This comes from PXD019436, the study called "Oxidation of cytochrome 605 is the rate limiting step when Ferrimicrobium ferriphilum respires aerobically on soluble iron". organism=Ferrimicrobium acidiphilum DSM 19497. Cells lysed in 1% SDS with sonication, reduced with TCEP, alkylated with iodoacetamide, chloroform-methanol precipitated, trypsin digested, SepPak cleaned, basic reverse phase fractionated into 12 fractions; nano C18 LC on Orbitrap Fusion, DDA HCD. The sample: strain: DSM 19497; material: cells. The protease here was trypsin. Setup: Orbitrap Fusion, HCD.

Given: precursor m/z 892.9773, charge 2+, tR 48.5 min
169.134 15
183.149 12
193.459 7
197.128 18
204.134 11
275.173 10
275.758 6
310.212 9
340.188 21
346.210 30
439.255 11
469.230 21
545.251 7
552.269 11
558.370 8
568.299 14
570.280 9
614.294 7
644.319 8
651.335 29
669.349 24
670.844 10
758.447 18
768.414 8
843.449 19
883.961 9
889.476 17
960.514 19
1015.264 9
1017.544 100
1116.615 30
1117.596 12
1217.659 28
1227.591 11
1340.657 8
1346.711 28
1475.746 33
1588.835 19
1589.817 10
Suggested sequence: VPIEETVGAMAELVAAGK (99%)
Molecular formula: C78H133N19O26S
Monoisotopic mass: 1783.9390 Da
Precursor error: +0.6 ppm
Share of listed intensity explained: 85%
Cleavages seen: 15 of 17
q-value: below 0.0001
Source protein: General stress protein 69 (yhdN3, A0A0D8FR33)
Protein positions: 130-147
Organism: Ferrimicrobium acidiphilum
Order taken from the database: A11-E12, G17-K18
Identified fragments:
169.134 15 a2
183.149 12 ?
193.459 7 ?
197.128 18 b2
204.134 11 y2
275.173 10 y3
275.758 6 ?
310.212 9 b3
340.188 21 internal PIE
346.210 30 y4
439.255 11 b4
469.230 21 internal PIEE
545.251 7 ?
552.269 11 ?
558.370 8 y6
568.299 14 b5
570.280 9 internal PIEET
614.294 7 ?
644.319 8 ?
651.335 29 b6-H2O
669.349 24 b6
670.844 10 ?
758.447 18 y8
768.414 8 b7
843.449 19 y17++
883.961 9 precursor-H2O++
889.476 17 y9
960.514 19 y10
1015.264 9 ?
1017.544 100 y11
1116.615 30 y12
1117.596 12 ?
1217.659 28 y13
1227.591 11 b12
1340.657 8 b13
1346.711 28 y14
1475.746 33 y15
1588.835 19 y16
1589.817 10 ?